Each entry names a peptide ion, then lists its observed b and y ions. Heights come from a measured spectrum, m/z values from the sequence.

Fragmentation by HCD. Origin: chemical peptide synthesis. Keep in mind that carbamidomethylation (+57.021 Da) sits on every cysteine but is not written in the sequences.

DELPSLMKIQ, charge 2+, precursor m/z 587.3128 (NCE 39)
```
147.076,18 y1
245.077,100 b2
260.160,3 y2
358.161,3 b3
388.255,22 y3
408.736,23 y7(2+)
519.296,14 y4
632.380,9 y5
719.412,16 y6
816.465,13 y7
```

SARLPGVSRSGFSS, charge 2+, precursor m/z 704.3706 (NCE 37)
```
106.050,9 y1
159.076,30 b2
193.082,17 y2
315.178,61 b3
428.262,13 b4
462.772,13 b9(2+)
490.743,13 y10(2+)
582.336,4 b6
625.336,9 y12(2+)
651.849,17 b13(2+)
660.855,83 y13(2+)
681.404,17 b7
727.337,9 y7
768.436,9 b8
883.427,13 y9
980.480,100 y10
1093.564,26 y11
```

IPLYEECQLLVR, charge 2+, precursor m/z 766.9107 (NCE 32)
```
175.119,20 y1
211.144,86 b2
274.187,11 y2
324.228,13 b3
387.271,13 y3
487.292,6 b4
500.355,9 y4
605.300,5 y9(2+)
616.334,3 b5
628.414,9 y5
661.842,2 y10(2+)
710.369,70 y11(2+)
745.377,2 b6
788.445,30 y6
917.487,44 y7
1033.466,5 b8
1046.530,67 y8
1146.550,3 b9
1209.593,100 y9
1322.677,50 y10
1419.730,13 y11
```

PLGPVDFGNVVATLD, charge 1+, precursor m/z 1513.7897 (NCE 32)
```
268.166,21 b3
464.287,80 b5
579.314,92 b6
726.382,41 b7
783.404,24 b8
897.446,62 b9
996.515,100 b10
1095.583,73 b11
1166.620,29 b12
1267.668,11 b13
1303.653,9 y13
```

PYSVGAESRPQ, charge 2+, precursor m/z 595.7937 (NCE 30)
```
147.076,11 y1
244.129,14 y2
261.123,49 b2
348.155,44 b3
400.230,3 y3
422.220,2 y8(2+)
447.224,6 b4
474.233,2 b9(2+)
487.262,19 y4
504.245,1 b5
547.267,3 y10(2+)
575.282,1 b6
616.305,17 y5
687.342,21 y6
744.363,100 y7
843.432,30 y8
930.464,99 y9
947.458,3 b9
1093.527,20 y10
```